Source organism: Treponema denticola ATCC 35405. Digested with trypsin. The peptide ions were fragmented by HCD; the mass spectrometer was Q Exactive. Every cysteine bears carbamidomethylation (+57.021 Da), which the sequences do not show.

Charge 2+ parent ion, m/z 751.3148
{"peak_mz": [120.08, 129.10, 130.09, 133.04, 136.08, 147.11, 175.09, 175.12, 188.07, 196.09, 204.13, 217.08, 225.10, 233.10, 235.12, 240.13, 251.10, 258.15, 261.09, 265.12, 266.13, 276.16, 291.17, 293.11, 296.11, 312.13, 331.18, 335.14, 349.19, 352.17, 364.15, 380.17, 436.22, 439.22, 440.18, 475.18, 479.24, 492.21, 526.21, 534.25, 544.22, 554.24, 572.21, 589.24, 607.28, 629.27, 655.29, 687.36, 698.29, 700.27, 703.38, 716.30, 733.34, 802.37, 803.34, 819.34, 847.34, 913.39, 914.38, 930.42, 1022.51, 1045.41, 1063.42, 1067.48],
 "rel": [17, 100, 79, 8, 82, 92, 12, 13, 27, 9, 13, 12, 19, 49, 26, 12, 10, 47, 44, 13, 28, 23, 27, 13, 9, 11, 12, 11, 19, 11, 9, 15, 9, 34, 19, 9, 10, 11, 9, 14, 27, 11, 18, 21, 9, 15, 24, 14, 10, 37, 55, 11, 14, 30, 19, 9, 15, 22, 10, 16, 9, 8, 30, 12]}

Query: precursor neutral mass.
The neutral mass is 1500.615 Da, from (m/z − 1.00728) × 2.

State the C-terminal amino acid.
Lysine [K].

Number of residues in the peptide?
The peptide is 12 residues long.

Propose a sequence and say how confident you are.
MESSHQFTDYEK, near certain, 99%

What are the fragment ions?
y1-H2O 129.10; y1 147.11; imm. Y 136.08; y1-NH3 130.09; a2 233.10; y2-H2O 258.15; b2 261.09; b6 700.27; y3 439.22; b9 1063.42; y6 802.37; internal HQ 266.13; a5 544.22; y5 655.29; y2 276.16; y7-NH3 913.39; internal SH 225.10; b5 572.21; imm. F 120.08; y7 930.42; b7 847.34; y8++ 534.25; internal YE-CO 265.12; internal YE 293.11; y8 1067.48; internal ES 217.08; y4 554.24; internal QFTD 492.21; internal SSH 312.13; internal FTD 364.15; a7 819.34; b9-H2O 1045.41

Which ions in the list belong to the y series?
y1, y2, y3, y4, y5, y6, y7 and y8.